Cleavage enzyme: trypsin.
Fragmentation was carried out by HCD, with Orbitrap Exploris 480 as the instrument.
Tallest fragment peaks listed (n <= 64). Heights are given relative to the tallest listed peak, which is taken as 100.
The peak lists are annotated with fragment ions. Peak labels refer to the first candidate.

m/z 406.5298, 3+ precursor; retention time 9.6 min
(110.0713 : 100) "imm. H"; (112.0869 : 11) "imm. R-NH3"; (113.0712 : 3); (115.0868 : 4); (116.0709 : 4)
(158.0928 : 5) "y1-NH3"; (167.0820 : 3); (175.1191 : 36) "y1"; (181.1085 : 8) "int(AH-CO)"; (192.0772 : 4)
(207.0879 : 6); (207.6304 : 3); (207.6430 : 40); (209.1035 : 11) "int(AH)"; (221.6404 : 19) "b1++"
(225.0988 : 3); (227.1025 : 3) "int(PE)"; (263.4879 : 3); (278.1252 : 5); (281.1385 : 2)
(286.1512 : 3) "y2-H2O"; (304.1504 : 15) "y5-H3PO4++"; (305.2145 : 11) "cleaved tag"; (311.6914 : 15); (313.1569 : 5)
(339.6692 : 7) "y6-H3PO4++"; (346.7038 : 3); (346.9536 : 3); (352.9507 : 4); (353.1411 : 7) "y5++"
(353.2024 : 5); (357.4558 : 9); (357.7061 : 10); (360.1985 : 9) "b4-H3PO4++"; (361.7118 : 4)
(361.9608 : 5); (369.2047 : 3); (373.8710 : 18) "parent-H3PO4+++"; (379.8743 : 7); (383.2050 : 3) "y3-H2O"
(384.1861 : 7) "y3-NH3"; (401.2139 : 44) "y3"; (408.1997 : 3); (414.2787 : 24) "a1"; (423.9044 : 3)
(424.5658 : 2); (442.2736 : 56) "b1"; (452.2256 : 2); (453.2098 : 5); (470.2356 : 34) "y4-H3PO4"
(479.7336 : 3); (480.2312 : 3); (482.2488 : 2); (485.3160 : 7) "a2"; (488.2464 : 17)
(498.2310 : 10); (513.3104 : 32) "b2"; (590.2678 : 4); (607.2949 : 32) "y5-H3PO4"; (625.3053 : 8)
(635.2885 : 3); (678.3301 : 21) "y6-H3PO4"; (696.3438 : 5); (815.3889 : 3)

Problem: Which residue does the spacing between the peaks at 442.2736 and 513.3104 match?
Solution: With a residue mass of 71.0371, alanine (A) matches the gap of 71.0368.

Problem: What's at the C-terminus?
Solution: It is arginine (R).

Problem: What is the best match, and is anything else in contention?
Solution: (tmtpro)-HAHS(ph)PER
Match confidence: 0.99

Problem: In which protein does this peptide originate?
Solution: VWFA and cache domain-containing protein 1 (CACHD1, Q5VU97), residues 1175 to 1181.